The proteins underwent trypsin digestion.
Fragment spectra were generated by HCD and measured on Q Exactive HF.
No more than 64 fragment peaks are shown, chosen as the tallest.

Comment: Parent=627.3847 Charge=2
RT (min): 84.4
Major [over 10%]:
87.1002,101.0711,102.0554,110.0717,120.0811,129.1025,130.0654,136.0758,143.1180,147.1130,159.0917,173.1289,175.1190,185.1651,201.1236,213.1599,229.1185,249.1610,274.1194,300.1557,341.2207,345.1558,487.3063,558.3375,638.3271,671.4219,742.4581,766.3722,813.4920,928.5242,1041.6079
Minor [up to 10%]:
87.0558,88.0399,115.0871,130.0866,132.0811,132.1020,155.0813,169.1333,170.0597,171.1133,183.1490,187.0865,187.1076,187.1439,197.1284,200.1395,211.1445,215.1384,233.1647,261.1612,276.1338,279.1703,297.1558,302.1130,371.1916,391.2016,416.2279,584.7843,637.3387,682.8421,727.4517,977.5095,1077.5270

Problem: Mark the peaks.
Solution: 175.1190 y1, 558.3375 y5, 671.4219 y6, 742.4581 y7, 813.4920 y8, 928.5242 y9, 1041.6079 y10, 213.1599 b2, 185.1651 a2, 300.1557 int. LDA, 371.1916 int. LDAA, 88.0399 immonium D, 101.0711 immonium Q

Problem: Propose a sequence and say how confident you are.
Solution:
1. LVLDAALALQAR (confidence 0.99)

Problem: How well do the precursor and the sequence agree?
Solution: theoretical_mz=627.3824; error=+3.6 ppm.

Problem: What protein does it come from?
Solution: Alpha-1,3/1,6-mannosyltransferase ALG2 (ALG2, Q9H553), residues 32 to 43.

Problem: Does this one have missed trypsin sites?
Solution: No missed sites.

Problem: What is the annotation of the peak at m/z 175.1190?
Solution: Peak at m/z 175.1190, assigned y1: the last residue (R), charge 1+.